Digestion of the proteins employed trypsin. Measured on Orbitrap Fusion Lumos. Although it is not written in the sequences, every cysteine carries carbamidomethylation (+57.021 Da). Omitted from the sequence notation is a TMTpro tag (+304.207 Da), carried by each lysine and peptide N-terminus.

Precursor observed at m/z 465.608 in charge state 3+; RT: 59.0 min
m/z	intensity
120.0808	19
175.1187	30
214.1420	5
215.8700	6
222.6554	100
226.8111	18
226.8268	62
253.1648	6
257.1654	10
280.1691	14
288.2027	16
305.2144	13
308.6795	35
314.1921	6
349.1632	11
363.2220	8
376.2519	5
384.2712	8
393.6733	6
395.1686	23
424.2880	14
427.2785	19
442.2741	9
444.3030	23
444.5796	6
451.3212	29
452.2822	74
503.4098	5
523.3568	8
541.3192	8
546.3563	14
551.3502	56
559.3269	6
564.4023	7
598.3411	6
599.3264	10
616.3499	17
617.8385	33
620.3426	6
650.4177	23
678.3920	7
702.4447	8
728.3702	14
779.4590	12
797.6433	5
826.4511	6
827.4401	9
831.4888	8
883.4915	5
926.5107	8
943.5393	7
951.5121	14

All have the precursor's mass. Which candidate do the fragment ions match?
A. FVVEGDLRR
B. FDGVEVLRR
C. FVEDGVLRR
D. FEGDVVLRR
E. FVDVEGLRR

Answer: A

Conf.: almost certain
Fragment matches:
imm(F) 120.0808
y1 175.1187
y3-NH3(2+) 214.1420
y3(2+) 222.6554
y4(2+) 280.1691
tag ion 305.2144
y5(2+) 308.6795
y2-NH3 314.1921
a1 424.2880
y3-NH3 427.2785
y3 444.3030
b1 452.2822
a2 523.3568
y4-H2O 541.3192
b2 551.3502
y4 559.3269
y5-H2O 598.3411
y5-NH3 599.3264
y5 616.3499
b3 650.4177
y6-NH3 728.3702
b4 779.4590
y7-H2O 826.4511
y7-NH3 827.4401
y8-NH3 926.5107
y8 943.5393
b6 951.5121